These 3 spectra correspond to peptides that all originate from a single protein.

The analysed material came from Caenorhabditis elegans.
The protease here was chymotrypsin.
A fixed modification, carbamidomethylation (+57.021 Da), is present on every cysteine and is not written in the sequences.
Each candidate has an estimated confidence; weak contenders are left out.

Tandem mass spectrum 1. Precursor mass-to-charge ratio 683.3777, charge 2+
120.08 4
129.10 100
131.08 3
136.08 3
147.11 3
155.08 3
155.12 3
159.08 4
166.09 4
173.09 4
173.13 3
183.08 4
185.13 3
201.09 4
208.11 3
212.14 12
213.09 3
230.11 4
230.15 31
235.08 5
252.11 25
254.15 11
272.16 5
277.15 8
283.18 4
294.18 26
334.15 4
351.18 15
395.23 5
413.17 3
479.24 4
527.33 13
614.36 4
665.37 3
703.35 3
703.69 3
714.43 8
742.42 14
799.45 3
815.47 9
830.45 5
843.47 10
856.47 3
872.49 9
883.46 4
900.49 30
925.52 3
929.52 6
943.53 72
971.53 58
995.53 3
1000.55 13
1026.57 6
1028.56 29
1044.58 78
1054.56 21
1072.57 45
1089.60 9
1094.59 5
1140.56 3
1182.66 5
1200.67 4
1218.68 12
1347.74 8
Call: ASIVRSQTGATKF
Posterior probability: 99%
Marked peaks: 166.09 [y1]; 294.18 [y2]; 395.23 [y3]; 995.53 [y9]; 1094.59 [y10]; 159.08 [b2]; 272.16 [b3]; 527.33 [b5]; 614.36 [b6]; 742.42 [b7]; 843.47 [b8]; 900.49 [b9]; 971.53 [b10]; 1072.57 [b11]; 1200.67 [b12]; 277.15 [y2-NH3]; 254.15 [b3-H2O]; 883.46 [b9-NH3]; 1054.56 [b11-H2O]; 1182.66 [b12-H2O]; 131.08 [a2]; 714.43 [a7]; 815.47 [a8]; 872.49 [a9]; 943.53 [a10]; 1044.58 [a11]; 230.11 [TGA internal]; 120.08 [F immonium]

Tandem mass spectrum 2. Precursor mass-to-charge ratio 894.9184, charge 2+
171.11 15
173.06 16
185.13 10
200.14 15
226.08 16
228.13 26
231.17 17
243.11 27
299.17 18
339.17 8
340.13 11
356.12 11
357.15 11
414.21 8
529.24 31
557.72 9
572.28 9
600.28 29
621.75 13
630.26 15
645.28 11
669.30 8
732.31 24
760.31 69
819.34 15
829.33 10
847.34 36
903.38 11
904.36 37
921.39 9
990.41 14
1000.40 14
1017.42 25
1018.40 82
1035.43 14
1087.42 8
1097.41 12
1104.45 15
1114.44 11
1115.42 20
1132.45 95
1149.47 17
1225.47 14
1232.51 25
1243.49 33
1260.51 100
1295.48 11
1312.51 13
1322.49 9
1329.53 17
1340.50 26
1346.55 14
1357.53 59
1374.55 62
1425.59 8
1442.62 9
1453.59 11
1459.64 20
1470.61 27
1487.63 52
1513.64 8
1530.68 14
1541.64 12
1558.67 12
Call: DGAERACSGNNQNLAVL
Posterior probability: 99%
Marked peaks: 231.17 [y2]; 173.06 [b2]; 529.24 [b5]; 600.28 [b6]; 760.31 [b7]; 847.34 [b8]; 904.36 [b9]; 1018.40 [b10]; 1132.45 [b11]; 1260.51 [b12]; 1374.55 [b13]; 1487.63 [b14]; 1558.67 [b15]; 226.08 [b3-H2O]; 829.33 [b8-H2O]; 1000.40 [b10-H2O]; 1114.44 [b11-H2O]; 1115.42 [b11-NH3]; 557.72 [b11-H2O^2]; 1243.49 [b12-NH3]; 621.75 [b12-H2O^2]; 1357.53 [b13-NH3]; 1470.61 [b14-NH3]; 1541.64 [b15-NH3]; 572.28 [a6]; 732.31 [a7]; 819.34 [a8]; 990.41 [a10]; 1104.45 [a11]; 1232.51 [a12]; 1346.55 [a13]; 1459.64 [a14]; 1530.68 [a15]; 171.11 [AV internal]; 185.13 [LA internal]; 200.14 [NL-CO internal]; 228.13 [NL internal]; 243.11 [NQ internal]; 299.17 [NLA internal]; 357.15 [NNQ internal]; 414.21 [GAER internal]

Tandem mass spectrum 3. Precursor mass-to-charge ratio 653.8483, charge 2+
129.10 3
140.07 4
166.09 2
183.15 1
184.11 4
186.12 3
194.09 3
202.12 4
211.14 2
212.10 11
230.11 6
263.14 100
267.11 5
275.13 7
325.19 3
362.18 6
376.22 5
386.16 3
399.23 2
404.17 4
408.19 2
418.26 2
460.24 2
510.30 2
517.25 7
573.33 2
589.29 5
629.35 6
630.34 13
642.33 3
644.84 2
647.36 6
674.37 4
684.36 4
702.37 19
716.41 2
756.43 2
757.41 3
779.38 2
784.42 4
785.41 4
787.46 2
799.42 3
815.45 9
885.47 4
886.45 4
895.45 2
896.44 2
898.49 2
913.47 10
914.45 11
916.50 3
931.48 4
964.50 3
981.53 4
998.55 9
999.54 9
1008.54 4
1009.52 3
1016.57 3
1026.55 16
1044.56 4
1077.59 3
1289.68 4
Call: QTIGKHHELPF
Posterior probability: 99%
Marked peaks: 166.09 [y1]; 263.14 [y2]; 376.22 [y3]; 642.33 [y5]; 779.38 [y6]; 964.50 [y8]; 1077.59 [y9]; 230.11 [b2]; 931.48 [b8]; 1044.56 [b9]; 212.10 [b2-H2O]; 325.19 [b3-H2O]; 510.30 [b5-H2O]; 647.36 [b6-H2O]; 784.42 [b7-H2O]; 785.41 [b7-NH3]; 913.47 [b8-H2O]; 914.45 [b8-NH3]; 1026.55 [b9-H2O]; 202.12 [a2]; 1016.57 [a9]; 644.84 [p-H2O^2]; 183.15 [LP-CO internal]; 186.12 [GK internal]; 211.14 [LP internal]; 267.11 [HE internal]; 275.13 [HH internal]; 386.16 [HHE-H2O internal]; 404.17 [HHE internal]; 460.24 [GKHH internal]; 517.25 [HHEL internal]

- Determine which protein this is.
  C-type lectin domain-containing protein (clec-209, G5EBG4).

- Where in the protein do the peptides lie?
  DGAERACSGNNQNLAVL (41-57), ASIVRSQTGATKF (67-79), QTIGKHHELPF (126-136).

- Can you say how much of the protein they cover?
  Sequence coverage is 14% (41 of 296 residues).